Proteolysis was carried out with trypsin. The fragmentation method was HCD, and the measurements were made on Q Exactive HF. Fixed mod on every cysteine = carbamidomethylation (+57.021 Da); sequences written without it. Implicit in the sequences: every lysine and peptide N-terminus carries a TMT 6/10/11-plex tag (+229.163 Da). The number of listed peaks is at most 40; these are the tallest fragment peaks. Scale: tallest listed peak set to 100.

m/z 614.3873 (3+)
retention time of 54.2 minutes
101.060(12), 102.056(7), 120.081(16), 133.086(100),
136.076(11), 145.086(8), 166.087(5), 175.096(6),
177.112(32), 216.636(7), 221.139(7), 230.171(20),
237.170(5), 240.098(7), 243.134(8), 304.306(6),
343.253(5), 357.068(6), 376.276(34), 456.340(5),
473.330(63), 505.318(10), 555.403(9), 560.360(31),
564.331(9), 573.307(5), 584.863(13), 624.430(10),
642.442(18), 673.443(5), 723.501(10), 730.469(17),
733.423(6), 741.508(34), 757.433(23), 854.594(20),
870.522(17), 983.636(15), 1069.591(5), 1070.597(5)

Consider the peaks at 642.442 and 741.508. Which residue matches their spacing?
Measured gap 99.066 versus residue mass 99.068: a match to valine (V).

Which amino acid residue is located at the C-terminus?
That is lysine (K).

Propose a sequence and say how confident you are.
1. LLVSVLEQGLSPK (prob. 0.99)

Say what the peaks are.
y1 +K (376.276), y2 +P (473.330), y2++ (237.170), y3 +S (560.360), y4 +L (673.443), y5 +G (730.469), b1 +L (343.253), b2 +L (456.340), b3 +V (555.403), b4 +S (642.442), b5 +V (741.508), b6 +L (854.594), b7 +E (983.636), b4-H2O (624.430), b5-H2O (723.501), LE internal (243.134), immonium E (102.056), whole tag (230.171)

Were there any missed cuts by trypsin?
None.